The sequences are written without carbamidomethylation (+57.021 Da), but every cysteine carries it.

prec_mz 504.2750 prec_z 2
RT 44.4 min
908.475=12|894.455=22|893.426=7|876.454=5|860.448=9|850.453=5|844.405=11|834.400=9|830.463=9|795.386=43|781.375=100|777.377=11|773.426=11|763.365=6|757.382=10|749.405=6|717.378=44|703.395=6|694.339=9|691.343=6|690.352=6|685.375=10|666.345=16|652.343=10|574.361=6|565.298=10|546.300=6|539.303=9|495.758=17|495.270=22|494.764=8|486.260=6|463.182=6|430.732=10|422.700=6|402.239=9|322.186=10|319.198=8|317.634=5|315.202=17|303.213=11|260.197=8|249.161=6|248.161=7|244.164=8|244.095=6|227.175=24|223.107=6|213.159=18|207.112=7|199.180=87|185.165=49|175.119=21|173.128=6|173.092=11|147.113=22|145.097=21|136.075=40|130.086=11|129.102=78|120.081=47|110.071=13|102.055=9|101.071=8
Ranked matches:
1. LLSEM[+15.9949]VATK [0.99]
Elemental formula: C43H78N10O15S; Intensity explained: 47%; Backbone bonds with an ion: 7 of 8; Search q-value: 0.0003; Observed mass: 1006.535 Da
Ions assigned:
* 102.055 = imm(E)
* 129.102 = y1-H2O+
* 130.086 = y1-NH3+
* 147.113 = y1+
* 199.180 = a2+
* 227.175 = b2+
* 248.161 = y2+
* 319.198 = y3+
* 463.182 = internal SEM[+15.9949]V
* 495.270 = p-H2O++
* 495.758 = p-NH3++
* 565.298 = y5+
* 694.339 = y6+
* 717.378 = y7-CH4SO+
* 763.365 = y7-H2O+
* 781.375 = y7+
* 830.463 = y8-CH4SO+
* 876.454 = y8-H2O+
* 894.455 = y8+
Probably mixed in: VLETYSPAK, 2+, precursor 504.27. Ions: b2+ 213.159, y3+ 315.202, y6+ 666.345, y7+ 795.386, y8+ 908.475

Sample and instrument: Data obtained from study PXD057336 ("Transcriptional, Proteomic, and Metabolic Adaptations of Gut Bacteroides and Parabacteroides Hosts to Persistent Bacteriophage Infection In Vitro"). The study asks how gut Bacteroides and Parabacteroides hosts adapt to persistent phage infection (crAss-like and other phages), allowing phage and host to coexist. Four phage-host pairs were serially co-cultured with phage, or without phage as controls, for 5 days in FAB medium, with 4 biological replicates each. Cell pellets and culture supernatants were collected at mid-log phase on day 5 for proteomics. Cleaved with trypsin. The instrument in this experiment was Orbitrap Exploris 480; ions were fragmented by HCD.